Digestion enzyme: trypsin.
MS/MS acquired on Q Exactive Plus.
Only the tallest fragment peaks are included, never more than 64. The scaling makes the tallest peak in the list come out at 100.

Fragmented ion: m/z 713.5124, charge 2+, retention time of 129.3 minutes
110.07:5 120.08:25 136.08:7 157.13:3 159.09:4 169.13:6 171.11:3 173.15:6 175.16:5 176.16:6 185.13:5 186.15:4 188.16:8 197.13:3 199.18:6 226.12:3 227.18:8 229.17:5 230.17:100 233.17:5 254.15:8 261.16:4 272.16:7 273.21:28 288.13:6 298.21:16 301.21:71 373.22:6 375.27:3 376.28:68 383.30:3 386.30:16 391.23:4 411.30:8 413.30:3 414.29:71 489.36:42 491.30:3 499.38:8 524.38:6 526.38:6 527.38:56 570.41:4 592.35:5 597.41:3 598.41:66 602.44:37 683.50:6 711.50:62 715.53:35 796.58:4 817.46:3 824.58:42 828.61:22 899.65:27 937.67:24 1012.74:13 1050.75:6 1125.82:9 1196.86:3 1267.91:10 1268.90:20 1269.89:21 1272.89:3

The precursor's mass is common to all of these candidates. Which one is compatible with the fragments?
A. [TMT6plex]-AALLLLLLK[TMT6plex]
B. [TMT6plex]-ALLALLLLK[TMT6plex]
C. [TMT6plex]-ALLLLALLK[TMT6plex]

The answer is B. Matched b and y ions stand at 12 for A, 16 for B and 12 for C.

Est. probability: 99%
Peak labels:
internal-LA-CO: 157.13
internal-LA: 185.13
internal-LL-CO: 199.18
internal-LL: 227.18
cleaved tag: 230.17
a1: 273.21
internal-LLA: 298.21
b1: 301.21
y1: 376.28
a2: 386.30
internal-LLAL: 411.30
b2: 414.29
y2: 489.36
a3: 499.38
b3: 527.38
a4: 570.41
b4: 598.41
y3: 602.44
a5: 683.50
b5: 711.50
y4: 715.53
a6: 796.58
b6: 824.58
y5: 828.61
y6: 899.65
b7: 937.67
y7: 1012.74
b8: 1050.75
y8: 1125.82